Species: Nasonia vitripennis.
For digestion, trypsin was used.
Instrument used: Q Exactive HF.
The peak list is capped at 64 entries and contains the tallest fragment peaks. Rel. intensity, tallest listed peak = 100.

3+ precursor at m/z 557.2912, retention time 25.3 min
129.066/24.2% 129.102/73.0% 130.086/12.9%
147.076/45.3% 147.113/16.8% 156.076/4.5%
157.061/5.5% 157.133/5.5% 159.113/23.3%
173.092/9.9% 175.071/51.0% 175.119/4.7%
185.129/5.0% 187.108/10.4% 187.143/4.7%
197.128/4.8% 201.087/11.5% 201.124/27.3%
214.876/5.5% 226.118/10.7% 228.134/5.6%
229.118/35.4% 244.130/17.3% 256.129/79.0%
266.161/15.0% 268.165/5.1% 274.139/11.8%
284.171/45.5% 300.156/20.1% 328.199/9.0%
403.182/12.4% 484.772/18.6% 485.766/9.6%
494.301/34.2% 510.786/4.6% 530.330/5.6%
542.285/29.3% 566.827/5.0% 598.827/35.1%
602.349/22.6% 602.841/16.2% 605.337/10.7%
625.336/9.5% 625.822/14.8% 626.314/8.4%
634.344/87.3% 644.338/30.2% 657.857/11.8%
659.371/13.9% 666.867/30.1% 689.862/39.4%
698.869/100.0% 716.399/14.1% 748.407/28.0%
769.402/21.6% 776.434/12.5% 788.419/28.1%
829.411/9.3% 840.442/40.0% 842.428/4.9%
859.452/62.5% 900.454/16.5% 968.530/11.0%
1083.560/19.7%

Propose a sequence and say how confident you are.
SSVEAIDKAM[+15.9949]QPIHK
Certainty: 0.99

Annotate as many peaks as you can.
{"129.102": "y1-H2O", "130.086": "y1-NH3", "147.076": "a2", "147.113": "y1", "157.061": "b2-H2O", "157.133": "int. AI-CO", "159.113": "int. SV-CO", "173.092": "int. EA-CO", "175.071": "b2", "185.129": "int. AI", "187.108": "int. SV", "201.087": "int. EA", "201.124": "int. VE-CO", "226.118": "int. QP", "229.118": "int. VE", "244.130": "int. DK", "256.129": "b3-H2O", "266.161": "y2-H2O", "274.139": "b3", "284.171": "y2", "300.156": "int. VEA", "403.182": "b4", "484.772": "y8^2", "542.285": "y9^2", "566.827": "y10-CH4SO^2", "598.827": "y10^2", "602.349": "y11-CH4SO^2", "605.337": "y5-NH3", "625.336": "y11-H2O^2", "634.344": "y11^2", "666.867": "y12-CH4SO^2", "689.862": "y12-H2O^2", "698.869": "y12^2", "716.399": "y13-CH4SO^2", "748.407": "y13^2", "769.402": "y6", "840.442": "y7", "968.530": "y8", "1083.560": "y9"}

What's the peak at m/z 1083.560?
The ion y9 accounts for m/z 1083.560: the last 9 residues (DKAMQPIHK), charge 1+.

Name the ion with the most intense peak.
That peak, m/z 698.869, is y12^2: the last 12 residues (EAIDKAMQPIHK), charge 2+.

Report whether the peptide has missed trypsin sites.
The sequence shows 1: after K8.